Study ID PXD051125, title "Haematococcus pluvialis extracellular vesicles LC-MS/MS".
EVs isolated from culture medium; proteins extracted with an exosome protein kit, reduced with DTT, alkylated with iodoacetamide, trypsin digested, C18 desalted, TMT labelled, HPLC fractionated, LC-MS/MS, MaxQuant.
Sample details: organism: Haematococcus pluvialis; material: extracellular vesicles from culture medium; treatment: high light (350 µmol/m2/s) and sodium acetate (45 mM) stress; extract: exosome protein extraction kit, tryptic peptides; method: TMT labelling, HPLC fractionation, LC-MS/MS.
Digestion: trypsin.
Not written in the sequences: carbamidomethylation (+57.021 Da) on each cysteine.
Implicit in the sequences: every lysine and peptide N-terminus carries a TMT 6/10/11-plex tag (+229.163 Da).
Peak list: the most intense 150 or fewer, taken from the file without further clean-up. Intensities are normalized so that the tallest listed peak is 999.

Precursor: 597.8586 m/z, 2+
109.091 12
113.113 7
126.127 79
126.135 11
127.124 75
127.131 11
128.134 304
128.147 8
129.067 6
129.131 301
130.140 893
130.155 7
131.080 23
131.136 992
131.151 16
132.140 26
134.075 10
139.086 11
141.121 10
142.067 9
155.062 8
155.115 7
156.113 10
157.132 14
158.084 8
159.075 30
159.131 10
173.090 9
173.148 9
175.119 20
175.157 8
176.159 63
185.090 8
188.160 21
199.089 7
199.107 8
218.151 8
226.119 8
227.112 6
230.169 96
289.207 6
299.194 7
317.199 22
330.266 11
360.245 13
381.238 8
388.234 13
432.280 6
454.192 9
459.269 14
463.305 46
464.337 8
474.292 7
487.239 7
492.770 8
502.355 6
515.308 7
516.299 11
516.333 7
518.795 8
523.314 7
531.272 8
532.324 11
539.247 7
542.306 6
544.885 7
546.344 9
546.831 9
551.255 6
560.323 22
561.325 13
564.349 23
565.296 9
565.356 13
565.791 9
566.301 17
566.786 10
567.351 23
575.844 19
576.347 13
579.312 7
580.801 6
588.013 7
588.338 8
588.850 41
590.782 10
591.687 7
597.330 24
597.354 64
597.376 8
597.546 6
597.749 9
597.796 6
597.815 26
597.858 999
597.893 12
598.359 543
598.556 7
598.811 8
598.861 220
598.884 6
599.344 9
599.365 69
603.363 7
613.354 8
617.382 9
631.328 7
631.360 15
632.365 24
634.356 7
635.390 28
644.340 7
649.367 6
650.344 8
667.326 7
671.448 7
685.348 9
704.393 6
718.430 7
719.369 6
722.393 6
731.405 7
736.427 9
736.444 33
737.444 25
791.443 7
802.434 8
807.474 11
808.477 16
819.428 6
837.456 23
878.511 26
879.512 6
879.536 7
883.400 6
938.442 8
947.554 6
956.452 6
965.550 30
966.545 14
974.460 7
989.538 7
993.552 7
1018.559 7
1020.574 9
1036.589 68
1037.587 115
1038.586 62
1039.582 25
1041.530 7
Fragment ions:
463.305 y2 +SK
564.349 y3 +T
635.390 y4 +A
736.444 y5 +T
807.474 y6 +A
878.511 y7 +A
317.199 b1 +S
388.234 b2 +A
459.269 b3 +A
560.323 b4 +T
631.360 b5 +A
819.428 b7 +TS
546.344 y3-H2O
617.382 y4-H2O
718.430 y5-H2O
542.306 b4-H2O
613.354 b5-H2O
289.207 a1
360.245 a2
532.324 a4
603.363 a5
791.443 a7
588.850 prec-H2O(2+)
597.858 prec(2+)
230.169 whole tag
126.127 tag reporter
126.135 tag reporter
127.124 tag reporter
127.131 tag reporter
128.134 tag reporter
129.131 tag reporter
130.140 tag reporter
131.136 tag reporter
131.151 tag reporter
132.140 tag reporter iso1
561.325 b4 iso1
565.356 y3 iso1
598.359 prec(2+) iso1
598.861 prec(2+) iso2
599.365 prec(2+) iso3
737.444 y5 iso1
879.512 y7 iso1
Peptide: SAATATSK
ID confidence: 0.99
Mods: only the fixed ones
Calculated mass: 1193.7021 Da
Precursor mass error: +0.4 ppm
Backbone bonds with an ion: 7 of 7
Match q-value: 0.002
Precursor neutral mass: 1193.703 Da